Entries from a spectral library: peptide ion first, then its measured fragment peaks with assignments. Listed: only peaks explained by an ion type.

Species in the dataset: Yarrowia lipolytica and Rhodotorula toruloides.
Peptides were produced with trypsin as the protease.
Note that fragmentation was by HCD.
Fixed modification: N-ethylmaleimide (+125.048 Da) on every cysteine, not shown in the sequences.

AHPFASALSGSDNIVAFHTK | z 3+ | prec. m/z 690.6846
```text
110.071	9.70 [H immonium]
181.108	19.12 [a2]
209.103	100.00 [b2]
217.134	4.29 [internal PF-CO]
245.128	5.19 [internal PF]
248.161	5.67 [y2]
316.165	9.01 [internal PFA]
367.210	3.50 [y3-H2O]
385.220	10.20 [y3]
398.210	5.01 [b8^2]
403.198	3.40 [internal PFAS]
432.724	4.54 [b9-H2O^2]
474.235	7.84 [internal PFASA]
532.289	15.12 [y4]
571.270	4.79 [b12^2]
587.322	7.84 [internal PFASAL]
593.286	4.48 [b6-H2O]
603.326	36.13 [y5]
619.283	4.18 [b13-H2O^2]
628.293	7.86 [b13^2]
638.316	5.44 [y12^2]
664.319	10.79 [b7-H2O]
682.334	22.50 [b7]
684.390	4.54 [y6-H2O]
684.832	10.95 [b14^2]
702.394	62.45 [y6]
795.415	21.74 [b8]
809.414	3.89 [y16^2]
815.478	10.49 [y7]
864.433	5.01 [b9-H2O]
882.444	7.09 [b9]
922.469	16.88 [y18-H2O^2]
929.525	9.51 [y8]
931.477	89.06 [y18^2]
939.459	3.89 [b10]
1044.553	10.86 [y9]
1131.578	8.16 [y10]
1141.531	8.73 [b12]
1171.575	4.50 [y11-NH3]
1188.597	21.46 [y11]
1255.572	18.96 [b13]
1257.615	5.37 [y12-H2O]
1258.598	4.87 [y12-NH3]
1275.635	28.12 [y12]
1368.665	4.28 [b14]
1388.709	8.94 [y13]
1459.747	4.50 [y14]
1546.775	3.48 [y15]
```
Probability correct: 0.99